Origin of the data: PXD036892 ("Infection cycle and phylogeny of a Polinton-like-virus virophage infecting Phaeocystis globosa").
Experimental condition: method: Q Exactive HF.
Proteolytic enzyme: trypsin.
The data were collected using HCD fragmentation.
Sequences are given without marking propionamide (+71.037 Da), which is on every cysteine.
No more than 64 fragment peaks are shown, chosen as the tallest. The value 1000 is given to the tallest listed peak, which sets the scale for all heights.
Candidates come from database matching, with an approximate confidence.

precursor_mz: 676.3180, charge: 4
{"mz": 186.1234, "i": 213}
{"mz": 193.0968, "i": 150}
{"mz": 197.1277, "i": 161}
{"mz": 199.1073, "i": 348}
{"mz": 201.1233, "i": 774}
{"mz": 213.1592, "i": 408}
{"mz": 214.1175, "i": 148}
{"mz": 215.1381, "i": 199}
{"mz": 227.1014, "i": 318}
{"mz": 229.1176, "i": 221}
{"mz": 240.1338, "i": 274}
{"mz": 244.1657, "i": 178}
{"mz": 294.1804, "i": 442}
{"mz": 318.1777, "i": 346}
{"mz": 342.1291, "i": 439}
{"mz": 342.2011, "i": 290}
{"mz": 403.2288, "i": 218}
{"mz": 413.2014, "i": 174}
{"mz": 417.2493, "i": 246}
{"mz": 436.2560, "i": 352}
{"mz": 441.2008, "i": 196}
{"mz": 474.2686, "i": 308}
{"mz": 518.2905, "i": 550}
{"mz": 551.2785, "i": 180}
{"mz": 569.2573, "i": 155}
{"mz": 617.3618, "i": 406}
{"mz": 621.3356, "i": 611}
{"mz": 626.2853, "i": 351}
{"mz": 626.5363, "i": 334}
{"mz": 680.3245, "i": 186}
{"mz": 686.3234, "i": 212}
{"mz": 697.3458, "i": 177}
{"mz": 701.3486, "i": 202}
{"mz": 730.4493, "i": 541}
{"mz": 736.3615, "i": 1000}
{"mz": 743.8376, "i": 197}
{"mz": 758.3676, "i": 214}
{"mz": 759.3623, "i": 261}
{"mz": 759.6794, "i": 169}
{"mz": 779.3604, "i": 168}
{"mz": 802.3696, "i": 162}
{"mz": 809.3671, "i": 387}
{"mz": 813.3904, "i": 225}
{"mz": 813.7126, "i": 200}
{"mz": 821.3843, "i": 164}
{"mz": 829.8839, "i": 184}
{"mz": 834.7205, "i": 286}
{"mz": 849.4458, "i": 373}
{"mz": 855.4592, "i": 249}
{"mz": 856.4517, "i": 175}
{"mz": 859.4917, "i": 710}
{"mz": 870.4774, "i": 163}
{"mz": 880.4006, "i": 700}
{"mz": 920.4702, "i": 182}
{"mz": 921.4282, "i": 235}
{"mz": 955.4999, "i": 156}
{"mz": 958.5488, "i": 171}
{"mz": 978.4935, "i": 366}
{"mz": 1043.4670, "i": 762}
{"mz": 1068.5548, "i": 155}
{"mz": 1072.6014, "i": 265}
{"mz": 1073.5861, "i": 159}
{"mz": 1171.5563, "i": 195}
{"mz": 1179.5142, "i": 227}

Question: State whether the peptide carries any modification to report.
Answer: Reportable modification: yes; oxidation on M9.

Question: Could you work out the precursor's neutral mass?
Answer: 2701.243 Da, calculated as (m/z − 1.00728) × 4.

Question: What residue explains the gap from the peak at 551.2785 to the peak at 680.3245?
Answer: Measured gap 129.0460 versus residue mass 129.0426: a match to glutamate (E).

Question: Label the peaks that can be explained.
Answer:
  294.1804 y2+
  436.2560 y4+
  551.2785 y5+
  680.3245 y6+
  809.3671 y7+
  880.4006 y8+
  1043.4670 y9+
  1171.5563 y10+
  686.3234 y12++
  743.8376 y13++
  779.3604 y14++
  829.8839 y15++
  759.3623 y20+++
  802.3696 y21+++
  834.7205 y22+++
  626.2853 y22++++
  201.1233 b2+
  821.3843 b15-H2O++
  342.1291 PED internal
  441.2008 PEDV internal
  569.2573 PEDVQ internal
  626.5363 y22++++ 13C

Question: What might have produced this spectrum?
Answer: LSPEDVQKM[+15.9949]TADAEKYAEEDAAFK
Chance of being right: 99%
Alternative assignments: n/a